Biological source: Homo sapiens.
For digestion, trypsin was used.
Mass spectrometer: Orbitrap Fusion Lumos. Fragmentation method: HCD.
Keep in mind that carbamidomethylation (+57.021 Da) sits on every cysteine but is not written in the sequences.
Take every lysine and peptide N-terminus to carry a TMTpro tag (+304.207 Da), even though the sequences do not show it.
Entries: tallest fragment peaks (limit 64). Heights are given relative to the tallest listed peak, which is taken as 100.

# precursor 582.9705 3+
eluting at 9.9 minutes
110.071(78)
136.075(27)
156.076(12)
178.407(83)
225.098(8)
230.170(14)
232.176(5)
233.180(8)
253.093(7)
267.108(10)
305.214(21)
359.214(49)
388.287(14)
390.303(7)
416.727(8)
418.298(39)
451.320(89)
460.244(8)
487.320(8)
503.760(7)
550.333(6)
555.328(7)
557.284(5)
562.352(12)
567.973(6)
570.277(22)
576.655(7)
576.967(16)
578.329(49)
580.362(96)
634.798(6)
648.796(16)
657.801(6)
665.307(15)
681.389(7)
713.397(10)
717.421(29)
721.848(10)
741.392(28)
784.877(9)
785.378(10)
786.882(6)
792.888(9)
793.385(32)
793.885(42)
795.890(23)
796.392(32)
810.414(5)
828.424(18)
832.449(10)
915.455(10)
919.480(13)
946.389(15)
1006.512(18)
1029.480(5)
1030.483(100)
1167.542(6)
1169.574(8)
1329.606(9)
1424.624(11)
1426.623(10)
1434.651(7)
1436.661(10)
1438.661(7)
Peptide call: LCYSSDHEK
How sure: very high, 99%
Elemental formula: C63[13C]14H121N15[15N]4O24S
Theoretical neutral mass: 1745.8904 Da
Precursor error: -0.4 ppm
Intensity explained: 65%
Cleavages seen: 8 of 8
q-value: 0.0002
Organism: Homo sapiens
Measured neutral mass: 1745.890 Da
Order not shown by the fragments: none
Assigned peaks: {"110.07": "imm(H)", "136.08": "imm(Y)", "225.10": "int(DH-CO)", "253.09": "int(DH)", "267.11": "int(HE)", "305.21": "whole tag", "359.21": "y3++", "390.30": "a1+", "416.73": "y4++", "418.30": "b1+", "451.32": "y1+", "460.24": "y5++", "503.76": "y6++", "550.33": "a2+", "562.35": "y2-H2O+", "576.97": "precursor-H2O+++", "578.33": "b2+", "580.36": "y2+", "648.80": "b8++", "665.31": "y8++", "713.40": "a3+", "717.42": "y3+", "741.39": "b3+", "810.41": "b4-H2O+", "828.42": "b4+", "832.45": "y4+", "915.46": "b5+", "919.48": "y5+", "1006.51": "y6+", "1030.48": "b6+", "1167.54": "b7+", "1169.57": "y7+", "1329.61": "y8+"}